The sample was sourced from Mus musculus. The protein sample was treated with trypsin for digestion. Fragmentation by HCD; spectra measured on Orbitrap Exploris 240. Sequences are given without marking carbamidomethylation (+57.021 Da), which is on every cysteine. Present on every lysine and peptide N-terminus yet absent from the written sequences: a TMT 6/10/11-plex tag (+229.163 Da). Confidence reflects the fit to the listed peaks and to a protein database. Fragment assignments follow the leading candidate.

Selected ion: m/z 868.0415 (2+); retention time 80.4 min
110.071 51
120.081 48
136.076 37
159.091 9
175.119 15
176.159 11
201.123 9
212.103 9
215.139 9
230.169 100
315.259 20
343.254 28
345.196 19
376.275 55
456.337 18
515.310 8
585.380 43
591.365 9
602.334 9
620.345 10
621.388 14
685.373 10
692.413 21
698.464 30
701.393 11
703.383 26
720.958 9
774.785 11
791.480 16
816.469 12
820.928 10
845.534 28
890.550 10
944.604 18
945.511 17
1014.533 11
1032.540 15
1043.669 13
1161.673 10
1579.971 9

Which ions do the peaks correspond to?
376.28 y(1) +K, 591.37 y(3) +NT, 692.41 y(4) +T, 791.48 y(5) +V, 890.55 y(6) +V, 343.25 b(1) +I, 456.34 b(2) +L, 585.38 b(3) +E, 698.46 b(4) +L, 845.53 b(5) +F, 944.60 b(6) +V, 1043.67 b(7) +V, 315.26 a(1), 201.12 internal VT, 120.08 F immonium, 230.17 tag ion

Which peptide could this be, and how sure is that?
ILELFVVTNTK (confidence 0.99)

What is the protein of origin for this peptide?
Aldehyde oxidase 3 (Aox3, G3X982), residues 291 to 301.